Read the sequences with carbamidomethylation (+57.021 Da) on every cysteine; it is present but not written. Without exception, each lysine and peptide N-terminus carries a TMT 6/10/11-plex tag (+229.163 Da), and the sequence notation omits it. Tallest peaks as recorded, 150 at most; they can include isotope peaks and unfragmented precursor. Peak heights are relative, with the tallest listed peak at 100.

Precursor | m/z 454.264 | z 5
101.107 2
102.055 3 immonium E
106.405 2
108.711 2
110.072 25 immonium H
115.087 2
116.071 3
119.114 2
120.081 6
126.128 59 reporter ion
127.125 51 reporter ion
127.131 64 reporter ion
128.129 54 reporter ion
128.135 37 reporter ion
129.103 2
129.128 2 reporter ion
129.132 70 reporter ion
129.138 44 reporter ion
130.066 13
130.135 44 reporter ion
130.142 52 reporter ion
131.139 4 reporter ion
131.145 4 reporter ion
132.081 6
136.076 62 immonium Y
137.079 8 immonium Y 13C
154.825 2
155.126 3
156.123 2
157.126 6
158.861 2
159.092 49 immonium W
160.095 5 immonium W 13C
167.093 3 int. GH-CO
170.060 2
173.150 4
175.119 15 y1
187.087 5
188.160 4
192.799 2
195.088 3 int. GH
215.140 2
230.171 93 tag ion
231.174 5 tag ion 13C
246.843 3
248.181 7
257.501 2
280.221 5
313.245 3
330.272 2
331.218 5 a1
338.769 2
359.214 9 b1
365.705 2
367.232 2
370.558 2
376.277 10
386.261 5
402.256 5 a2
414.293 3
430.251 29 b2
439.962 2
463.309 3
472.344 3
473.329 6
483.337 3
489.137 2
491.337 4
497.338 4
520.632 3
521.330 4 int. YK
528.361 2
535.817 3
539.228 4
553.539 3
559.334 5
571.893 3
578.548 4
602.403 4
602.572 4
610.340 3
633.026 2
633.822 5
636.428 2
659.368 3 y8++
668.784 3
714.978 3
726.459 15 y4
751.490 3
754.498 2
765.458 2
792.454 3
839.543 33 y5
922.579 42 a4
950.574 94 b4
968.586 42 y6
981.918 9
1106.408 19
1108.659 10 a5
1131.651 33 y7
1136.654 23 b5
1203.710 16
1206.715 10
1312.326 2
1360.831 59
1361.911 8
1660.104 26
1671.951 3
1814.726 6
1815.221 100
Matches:
#1 EAYKWYELGHKR: 0.99
Monoisotopic mass: 2266.2831 Da
Intensity explained: 70%
Bonds covered: 8 of 11
Order taken from the database: Y3-K4, G9-K11

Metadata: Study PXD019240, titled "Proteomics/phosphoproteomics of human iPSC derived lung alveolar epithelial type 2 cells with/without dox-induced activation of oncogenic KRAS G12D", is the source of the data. Origin (species): Homo sapiens. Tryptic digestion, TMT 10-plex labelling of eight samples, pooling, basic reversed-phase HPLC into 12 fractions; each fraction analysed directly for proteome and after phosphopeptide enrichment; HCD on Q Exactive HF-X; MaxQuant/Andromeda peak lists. Conditions of this sample: strain: iPSC line with NKX2-1 GFP and SFTPC tdTomato reporters; material: iPSC-derived alveolar epithelial type 2 cells; genotype: doxycycline-inducible KRAS G12D in AAVS1; extract: whole proteome; tmt mix: doxycycline vs vehicle. The protease used was trypsin. Analysis was carried out on Q Exactive HF-X. The peak lists were processed by MaxQuant, which moves fragments of known charge to their 1+ m/z.